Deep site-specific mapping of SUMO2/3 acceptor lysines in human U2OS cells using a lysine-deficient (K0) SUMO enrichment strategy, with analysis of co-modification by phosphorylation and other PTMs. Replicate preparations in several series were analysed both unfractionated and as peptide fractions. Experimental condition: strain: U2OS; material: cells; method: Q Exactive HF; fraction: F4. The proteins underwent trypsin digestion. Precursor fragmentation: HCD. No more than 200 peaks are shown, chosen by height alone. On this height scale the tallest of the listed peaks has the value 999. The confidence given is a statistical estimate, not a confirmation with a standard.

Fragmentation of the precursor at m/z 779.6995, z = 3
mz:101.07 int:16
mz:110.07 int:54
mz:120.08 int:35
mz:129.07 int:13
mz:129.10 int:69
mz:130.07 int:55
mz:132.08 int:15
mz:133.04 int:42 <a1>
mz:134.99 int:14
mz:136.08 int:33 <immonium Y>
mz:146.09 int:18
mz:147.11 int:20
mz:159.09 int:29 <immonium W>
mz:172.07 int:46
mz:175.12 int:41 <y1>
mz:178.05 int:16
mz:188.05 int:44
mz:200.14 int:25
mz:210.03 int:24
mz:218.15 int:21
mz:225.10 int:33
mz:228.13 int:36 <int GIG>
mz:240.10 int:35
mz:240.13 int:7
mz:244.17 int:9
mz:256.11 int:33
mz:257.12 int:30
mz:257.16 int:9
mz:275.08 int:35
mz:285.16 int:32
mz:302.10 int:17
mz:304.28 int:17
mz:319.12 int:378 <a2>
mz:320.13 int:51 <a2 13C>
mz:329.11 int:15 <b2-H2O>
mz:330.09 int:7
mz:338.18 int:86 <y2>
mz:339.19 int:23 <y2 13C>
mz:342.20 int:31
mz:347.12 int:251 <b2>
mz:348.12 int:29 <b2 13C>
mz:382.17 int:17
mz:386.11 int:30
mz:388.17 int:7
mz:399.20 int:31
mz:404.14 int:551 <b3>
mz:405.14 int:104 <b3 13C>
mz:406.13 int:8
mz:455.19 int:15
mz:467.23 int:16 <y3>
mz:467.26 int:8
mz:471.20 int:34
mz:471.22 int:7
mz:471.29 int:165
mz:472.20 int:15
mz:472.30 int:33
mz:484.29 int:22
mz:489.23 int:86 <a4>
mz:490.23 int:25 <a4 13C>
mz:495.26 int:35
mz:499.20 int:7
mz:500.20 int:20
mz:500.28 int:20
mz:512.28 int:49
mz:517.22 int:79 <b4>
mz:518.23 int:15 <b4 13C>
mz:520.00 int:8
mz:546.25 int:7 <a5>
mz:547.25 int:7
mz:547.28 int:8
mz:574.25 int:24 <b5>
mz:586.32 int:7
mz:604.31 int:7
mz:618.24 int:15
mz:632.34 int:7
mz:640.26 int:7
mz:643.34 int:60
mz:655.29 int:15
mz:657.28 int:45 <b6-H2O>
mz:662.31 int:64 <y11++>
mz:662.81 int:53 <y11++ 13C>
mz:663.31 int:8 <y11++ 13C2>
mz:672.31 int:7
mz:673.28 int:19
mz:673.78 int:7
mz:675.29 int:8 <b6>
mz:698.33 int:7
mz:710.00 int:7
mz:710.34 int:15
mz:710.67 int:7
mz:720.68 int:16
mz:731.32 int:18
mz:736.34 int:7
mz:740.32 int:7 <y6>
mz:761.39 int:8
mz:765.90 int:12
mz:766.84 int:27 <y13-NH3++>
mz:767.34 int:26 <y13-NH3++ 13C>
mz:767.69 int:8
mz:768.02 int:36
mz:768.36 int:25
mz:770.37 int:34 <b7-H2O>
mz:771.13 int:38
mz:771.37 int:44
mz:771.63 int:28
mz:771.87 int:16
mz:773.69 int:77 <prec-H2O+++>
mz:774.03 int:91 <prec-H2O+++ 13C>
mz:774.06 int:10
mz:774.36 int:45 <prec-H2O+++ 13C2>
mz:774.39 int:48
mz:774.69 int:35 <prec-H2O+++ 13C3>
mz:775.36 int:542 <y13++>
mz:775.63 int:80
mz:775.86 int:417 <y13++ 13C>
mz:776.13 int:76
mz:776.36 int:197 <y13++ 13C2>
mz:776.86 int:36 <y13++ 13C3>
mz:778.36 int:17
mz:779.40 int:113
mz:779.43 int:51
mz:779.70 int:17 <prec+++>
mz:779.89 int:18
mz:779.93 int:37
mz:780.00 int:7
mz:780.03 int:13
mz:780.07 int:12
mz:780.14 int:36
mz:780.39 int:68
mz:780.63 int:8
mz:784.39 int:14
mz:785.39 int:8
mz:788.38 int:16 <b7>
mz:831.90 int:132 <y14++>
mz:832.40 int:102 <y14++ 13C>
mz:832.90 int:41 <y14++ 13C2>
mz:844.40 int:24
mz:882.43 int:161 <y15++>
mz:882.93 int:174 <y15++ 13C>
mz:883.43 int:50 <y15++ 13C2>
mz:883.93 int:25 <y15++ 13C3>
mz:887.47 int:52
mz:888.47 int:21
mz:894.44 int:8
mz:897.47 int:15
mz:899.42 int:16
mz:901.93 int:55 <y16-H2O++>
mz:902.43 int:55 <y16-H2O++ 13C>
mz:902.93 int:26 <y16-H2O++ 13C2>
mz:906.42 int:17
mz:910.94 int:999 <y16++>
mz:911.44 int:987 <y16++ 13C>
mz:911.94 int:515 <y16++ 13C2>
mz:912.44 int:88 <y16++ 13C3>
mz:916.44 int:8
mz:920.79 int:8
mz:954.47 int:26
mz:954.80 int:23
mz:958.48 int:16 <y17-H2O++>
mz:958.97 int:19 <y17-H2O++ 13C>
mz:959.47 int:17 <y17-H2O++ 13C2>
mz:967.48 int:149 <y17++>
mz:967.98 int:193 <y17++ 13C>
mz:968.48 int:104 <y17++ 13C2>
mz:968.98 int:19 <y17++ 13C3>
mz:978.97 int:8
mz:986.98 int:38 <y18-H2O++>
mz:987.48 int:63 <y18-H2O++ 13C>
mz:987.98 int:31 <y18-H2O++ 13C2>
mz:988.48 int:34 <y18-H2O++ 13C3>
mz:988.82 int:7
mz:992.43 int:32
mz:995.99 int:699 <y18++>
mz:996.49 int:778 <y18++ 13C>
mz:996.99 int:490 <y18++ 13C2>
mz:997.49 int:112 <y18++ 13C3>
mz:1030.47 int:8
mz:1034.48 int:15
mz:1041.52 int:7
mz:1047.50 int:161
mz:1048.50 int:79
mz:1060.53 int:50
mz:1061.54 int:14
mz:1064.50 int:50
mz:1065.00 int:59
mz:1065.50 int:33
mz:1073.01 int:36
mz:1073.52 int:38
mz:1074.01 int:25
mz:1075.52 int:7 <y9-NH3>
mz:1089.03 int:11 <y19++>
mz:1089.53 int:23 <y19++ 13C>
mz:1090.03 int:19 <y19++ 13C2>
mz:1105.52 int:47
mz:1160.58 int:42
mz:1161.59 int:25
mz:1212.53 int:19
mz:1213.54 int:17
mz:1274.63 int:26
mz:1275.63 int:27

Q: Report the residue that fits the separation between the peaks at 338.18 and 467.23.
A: Gap: 129.05 | Match: glutamate (E) | Residue mass: 129.04

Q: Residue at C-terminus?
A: The residue is arginine (R).

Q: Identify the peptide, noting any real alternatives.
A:
1. C[Carbamidomethyl]WGIGTIPEAC[Carbamidomethyl]PVRGSEEYR (99%)

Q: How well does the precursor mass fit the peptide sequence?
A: That is an error of +3.8 ppm, since the calculated m/z is 779.6965.

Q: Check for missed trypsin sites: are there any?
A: n = 1; after R14.